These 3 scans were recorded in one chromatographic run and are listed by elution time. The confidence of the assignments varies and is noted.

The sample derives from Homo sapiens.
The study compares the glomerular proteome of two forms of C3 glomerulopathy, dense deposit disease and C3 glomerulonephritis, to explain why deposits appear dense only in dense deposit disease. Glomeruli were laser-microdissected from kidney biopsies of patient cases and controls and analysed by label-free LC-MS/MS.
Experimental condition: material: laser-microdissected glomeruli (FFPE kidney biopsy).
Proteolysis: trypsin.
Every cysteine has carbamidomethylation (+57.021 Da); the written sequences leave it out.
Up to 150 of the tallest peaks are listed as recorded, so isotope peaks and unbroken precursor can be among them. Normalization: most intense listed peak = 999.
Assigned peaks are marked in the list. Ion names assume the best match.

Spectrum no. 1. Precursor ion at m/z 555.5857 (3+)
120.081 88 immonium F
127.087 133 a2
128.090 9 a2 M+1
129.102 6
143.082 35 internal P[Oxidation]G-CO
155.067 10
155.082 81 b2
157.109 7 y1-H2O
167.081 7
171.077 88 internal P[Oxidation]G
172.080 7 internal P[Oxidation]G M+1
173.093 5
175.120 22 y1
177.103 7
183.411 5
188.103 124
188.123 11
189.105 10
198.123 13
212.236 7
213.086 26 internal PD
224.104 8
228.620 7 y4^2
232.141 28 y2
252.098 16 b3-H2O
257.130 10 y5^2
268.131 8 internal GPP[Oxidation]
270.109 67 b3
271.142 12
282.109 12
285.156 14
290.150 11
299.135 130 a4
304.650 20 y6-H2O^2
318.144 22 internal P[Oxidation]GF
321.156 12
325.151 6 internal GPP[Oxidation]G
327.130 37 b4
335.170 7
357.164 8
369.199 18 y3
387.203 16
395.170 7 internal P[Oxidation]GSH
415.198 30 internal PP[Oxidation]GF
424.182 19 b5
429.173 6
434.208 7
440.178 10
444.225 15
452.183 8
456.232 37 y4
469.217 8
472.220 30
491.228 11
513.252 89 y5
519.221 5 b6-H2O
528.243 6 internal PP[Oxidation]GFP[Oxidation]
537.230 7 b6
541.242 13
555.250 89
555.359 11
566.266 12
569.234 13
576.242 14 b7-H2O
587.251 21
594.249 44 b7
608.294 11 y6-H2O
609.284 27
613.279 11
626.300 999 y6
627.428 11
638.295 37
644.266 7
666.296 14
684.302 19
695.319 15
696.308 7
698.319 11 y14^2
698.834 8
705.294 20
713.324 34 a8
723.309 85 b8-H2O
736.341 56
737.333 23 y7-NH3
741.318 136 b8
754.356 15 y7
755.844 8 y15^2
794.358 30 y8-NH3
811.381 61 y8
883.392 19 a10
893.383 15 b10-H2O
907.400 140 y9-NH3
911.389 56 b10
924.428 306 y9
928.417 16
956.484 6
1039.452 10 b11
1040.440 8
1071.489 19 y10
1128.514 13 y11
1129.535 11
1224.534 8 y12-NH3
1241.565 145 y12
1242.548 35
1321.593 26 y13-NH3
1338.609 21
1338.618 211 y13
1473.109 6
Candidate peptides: {"GPDGPP[Oxidation]GFP[Oxidation]GQP[Oxidation]GSHGR": "70%", "something else": "30%"}

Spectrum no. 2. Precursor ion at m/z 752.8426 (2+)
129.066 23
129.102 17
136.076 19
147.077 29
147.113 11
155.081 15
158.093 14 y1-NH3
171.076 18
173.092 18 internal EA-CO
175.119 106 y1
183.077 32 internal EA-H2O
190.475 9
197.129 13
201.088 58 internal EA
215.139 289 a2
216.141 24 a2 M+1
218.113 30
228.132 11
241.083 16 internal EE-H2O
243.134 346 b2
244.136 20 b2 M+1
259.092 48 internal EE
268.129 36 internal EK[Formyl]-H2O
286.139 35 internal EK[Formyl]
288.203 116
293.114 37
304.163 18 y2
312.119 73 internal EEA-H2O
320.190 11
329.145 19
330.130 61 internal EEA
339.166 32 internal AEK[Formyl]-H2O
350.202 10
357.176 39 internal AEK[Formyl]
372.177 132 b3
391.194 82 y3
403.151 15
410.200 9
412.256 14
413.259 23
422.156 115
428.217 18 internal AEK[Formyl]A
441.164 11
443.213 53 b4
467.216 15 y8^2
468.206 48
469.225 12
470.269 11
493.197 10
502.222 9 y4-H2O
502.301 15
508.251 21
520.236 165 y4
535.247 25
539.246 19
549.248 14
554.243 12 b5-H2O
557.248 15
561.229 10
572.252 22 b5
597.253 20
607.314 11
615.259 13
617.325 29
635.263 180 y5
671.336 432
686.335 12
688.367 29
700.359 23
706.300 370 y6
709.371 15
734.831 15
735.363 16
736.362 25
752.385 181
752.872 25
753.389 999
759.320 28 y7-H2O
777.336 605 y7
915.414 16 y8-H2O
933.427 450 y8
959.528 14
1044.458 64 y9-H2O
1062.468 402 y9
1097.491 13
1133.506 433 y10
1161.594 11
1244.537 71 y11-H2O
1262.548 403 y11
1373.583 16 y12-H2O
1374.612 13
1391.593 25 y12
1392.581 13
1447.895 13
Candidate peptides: {"LEEAEK[Formyl]AADESER": "90%"}

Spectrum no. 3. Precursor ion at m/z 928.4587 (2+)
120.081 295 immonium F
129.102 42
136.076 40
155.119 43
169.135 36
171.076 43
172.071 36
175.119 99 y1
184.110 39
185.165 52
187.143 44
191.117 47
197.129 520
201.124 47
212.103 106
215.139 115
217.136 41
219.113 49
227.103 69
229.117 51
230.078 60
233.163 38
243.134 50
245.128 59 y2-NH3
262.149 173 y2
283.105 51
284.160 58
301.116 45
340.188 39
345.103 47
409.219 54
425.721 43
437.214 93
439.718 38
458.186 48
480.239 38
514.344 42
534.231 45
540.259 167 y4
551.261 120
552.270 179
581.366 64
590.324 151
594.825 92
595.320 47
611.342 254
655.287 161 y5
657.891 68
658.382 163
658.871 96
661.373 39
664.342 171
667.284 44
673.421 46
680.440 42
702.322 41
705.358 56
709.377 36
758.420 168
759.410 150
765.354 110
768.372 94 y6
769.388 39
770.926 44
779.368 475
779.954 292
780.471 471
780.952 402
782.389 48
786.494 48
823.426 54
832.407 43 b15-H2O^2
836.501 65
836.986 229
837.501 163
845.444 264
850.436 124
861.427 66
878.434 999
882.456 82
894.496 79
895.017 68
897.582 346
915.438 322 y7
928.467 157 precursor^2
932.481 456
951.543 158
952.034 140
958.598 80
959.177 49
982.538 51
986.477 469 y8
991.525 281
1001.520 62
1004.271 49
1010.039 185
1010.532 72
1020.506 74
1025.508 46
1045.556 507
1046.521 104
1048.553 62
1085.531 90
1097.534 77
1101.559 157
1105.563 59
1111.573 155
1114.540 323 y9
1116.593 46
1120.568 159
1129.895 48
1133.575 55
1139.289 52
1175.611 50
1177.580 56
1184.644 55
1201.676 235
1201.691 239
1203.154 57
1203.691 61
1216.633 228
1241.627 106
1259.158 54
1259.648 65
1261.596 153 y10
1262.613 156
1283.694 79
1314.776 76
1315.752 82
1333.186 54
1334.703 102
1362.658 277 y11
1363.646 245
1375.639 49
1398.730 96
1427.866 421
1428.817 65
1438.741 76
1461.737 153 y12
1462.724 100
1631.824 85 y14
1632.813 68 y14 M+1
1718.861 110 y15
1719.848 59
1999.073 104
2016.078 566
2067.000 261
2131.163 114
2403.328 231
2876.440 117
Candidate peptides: {"HSGLVTFQAFIDFMSR": "99%"}